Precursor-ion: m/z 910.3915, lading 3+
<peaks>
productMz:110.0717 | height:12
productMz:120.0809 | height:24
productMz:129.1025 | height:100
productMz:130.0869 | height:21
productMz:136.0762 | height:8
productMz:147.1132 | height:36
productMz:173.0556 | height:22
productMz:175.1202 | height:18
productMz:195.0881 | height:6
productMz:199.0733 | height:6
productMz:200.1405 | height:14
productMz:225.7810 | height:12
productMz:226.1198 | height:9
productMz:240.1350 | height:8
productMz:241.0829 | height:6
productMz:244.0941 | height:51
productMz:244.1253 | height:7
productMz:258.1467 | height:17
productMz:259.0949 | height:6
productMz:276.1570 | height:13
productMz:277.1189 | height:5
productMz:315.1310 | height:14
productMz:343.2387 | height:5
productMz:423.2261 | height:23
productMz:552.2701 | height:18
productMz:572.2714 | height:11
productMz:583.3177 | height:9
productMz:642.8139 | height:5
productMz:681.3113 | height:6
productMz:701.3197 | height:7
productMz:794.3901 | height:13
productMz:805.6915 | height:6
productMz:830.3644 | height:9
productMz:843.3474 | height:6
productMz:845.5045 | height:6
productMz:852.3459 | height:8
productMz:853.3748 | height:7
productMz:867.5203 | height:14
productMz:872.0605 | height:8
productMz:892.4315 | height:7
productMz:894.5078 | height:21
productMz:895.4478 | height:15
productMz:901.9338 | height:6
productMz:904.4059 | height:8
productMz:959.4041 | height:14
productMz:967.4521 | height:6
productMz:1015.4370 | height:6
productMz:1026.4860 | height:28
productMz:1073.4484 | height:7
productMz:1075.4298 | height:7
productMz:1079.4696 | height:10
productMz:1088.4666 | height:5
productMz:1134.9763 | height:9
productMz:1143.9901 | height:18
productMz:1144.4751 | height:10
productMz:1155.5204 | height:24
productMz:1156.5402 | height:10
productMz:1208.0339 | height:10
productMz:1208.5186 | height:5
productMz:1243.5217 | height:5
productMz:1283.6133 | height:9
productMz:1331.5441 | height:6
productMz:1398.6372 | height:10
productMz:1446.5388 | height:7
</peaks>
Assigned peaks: 120.0809: F immonium, 129.1025: y1-H2O, 130.0869: y1-NH3, 147.1132: y1, 173.0556: b2, 200.1405: int. AK, 241.0829: int. EE-H2O, 244.0941: b3, 258.1467: y2-H2O, 259.0949: int. EE, 276.1570: y2, 277.1189: int. EF, 315.1310: b4, 423.2261: y3, 552.2701: y4, 572.2714: b6, 681.3113: y5, 701.3197: b7, 794.3901: y6, 830.3644: b8, 843.3474: b15-H2O 2+, 852.3459: b15 2+, 872.0605: y22 3+, 895.4478: y7, 904.4059: prec-H2O 3+, 959.4041: b9, 1026.4860: y8, 1073.4484: b10, 1079.4696: y17 2+, 1134.9763: y18-H2O 2+, 1143.9901: y18 2+, 1155.5204: y9, 1208.0339: y19 2+, 1243.5217: y20 2+, 1283.6133: y10, 1331.5441: b12, 1398.6372: y11, 1446.5388: b13
Putative peptide: DGAAKEEEENEEDKEMTLEEFEK - near certain
Mass error: -0.7 ppm
Explained intensity: 74%
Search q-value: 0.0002
Observed mass: 2728.153 Da

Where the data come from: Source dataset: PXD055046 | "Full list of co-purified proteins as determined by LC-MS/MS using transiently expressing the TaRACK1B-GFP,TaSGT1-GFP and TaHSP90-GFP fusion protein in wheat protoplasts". Organism(s): Triticum aestivum. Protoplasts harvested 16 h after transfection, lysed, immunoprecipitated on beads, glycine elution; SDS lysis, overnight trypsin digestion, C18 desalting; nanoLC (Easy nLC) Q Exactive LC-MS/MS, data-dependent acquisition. Experimental condition: material: protoplasts; genotype: transient expression of TaSGT1-GFP; treatment: bait TaSGT1-GFP; time: 16 h after transfection; extract: immunoprecipitation eluate. Cleavage enzyme: trypsin. Fragment ions were generated by HCD.